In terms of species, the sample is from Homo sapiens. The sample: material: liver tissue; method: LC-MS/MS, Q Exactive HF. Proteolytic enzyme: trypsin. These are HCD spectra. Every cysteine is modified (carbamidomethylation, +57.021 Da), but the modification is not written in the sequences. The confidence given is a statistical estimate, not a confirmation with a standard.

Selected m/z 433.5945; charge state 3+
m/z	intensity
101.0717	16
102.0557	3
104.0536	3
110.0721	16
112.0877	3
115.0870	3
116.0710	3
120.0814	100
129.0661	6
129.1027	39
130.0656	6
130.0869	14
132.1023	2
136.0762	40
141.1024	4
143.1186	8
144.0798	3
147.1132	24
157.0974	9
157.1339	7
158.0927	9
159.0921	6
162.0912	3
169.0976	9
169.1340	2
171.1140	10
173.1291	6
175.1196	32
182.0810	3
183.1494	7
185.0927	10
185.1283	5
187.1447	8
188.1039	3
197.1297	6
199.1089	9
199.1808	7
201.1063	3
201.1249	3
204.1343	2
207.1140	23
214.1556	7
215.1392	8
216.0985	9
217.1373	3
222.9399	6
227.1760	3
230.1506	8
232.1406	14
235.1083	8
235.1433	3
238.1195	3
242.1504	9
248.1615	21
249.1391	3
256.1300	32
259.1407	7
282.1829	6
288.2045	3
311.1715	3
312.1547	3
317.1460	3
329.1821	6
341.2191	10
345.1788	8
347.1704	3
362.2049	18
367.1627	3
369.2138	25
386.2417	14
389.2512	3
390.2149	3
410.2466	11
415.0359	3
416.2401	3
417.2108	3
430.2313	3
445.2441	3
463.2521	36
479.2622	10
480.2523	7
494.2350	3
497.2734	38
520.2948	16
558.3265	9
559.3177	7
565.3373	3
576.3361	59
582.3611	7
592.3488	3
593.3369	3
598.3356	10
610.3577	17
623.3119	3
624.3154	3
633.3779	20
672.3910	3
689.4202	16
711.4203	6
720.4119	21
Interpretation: SPALQILLTNTK (0.99)
Intensity explained: 44% | Bonds covered: 10 of 11 | Source protein: Mevalonate kinase (MVK, Q03426) | Order not shown by the fragments: S1-P2
Peak assignments:
101.0717,Q immonium
116.0710,y(2)-NH3^2+
129.1027,y(1)-H2O
130.0869,y(1)-NH3
147.1132,y(1)
157.0974,a(2)
185.0927,b(2)
230.1506,y(2)-H2O
238.1195,b(3)-H2O
248.1615,y(2)
256.1300,b(3)
282.1829,internal PAL
311.1715,internal LTN-H2O
317.1460,internal TNT
329.1821,internal LTN
341.2191,a(4)
345.1788,y(3)-NH3
362.2049,y(3)
369.2138,b(4)
430.2313,internal LTNT
445.2441,y(4)-H2O
463.2521,y(4)
479.2622,b(5)-H2O
497.2734,b(5)
558.3265,y(5)-H2O
576.3361,y(5)
582.3611,a(6)
592.3488,b(6)-H2O
593.3369,b(6)-NH3
610.3577,b(6)
672.3910,y(6)-NH3
689.4202,y(6)